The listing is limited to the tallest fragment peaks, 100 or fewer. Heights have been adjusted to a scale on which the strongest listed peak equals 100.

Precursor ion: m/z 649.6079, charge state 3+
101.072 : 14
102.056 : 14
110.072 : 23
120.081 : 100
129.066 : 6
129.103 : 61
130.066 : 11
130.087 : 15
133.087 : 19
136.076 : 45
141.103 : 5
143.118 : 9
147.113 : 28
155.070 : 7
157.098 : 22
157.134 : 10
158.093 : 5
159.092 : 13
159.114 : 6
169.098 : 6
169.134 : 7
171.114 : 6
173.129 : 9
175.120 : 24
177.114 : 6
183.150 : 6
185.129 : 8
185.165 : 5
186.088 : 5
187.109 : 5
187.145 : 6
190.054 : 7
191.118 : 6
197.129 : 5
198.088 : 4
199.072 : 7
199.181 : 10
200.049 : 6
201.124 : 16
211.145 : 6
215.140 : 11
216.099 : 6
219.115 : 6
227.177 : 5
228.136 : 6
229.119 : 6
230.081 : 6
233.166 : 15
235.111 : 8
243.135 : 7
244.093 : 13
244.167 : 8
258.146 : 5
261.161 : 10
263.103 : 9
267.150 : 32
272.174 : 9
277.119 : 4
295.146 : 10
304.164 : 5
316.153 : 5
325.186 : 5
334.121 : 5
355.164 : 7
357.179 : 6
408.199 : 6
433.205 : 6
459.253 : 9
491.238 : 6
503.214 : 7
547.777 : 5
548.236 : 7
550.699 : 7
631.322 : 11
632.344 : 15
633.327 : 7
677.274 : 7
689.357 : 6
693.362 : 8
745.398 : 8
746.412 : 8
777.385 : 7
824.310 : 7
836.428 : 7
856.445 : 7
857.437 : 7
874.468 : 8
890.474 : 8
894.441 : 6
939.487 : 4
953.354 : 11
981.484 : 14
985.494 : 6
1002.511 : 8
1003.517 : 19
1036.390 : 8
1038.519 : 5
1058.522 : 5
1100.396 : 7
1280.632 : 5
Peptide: GVESVFDIM(ox)EM(ox)EDEER
Chance of being right: 99%
PTMs: oxidation on M9 and oxidation on M11
Calculated mass: 1945.7921 Da
Mass error: +5.0 ppm
Matched intensity: 29%
Backbone bonds with an ion: 9 of 15
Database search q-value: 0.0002
Protein: U5 small nuclear ribonucleoprotein 200 kDa helicase (SNRNP200, O75643)
Residues: 1978-1993
Organism: Homo sapiens
Observed mass: 1945.802 Da
Ions assigned:
102.056: Imm-E
120.081: Imm-F
129.103: a2+
157.098: b2+
158.093: y1-NH3+
175.120: y1+
258.146: a3+
304.164: y2+
316.153: internal VES
355.164: b4-H2O+
433.205: y3+
548.236: y4+
550.699: y8++
677.274: y5+
824.310: y6+
953.354: y7+
1036.390: y8-CH4SO+
1100.396: y8+

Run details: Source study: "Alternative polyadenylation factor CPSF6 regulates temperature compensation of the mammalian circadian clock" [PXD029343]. The biological source of the sample is Homo sapiens. Experimental condition: strain: U-2 OS; material: cells. The digestion used trypsin. Spectra were acquired by HCD fragmentation; the instrument was Q Exactive HF.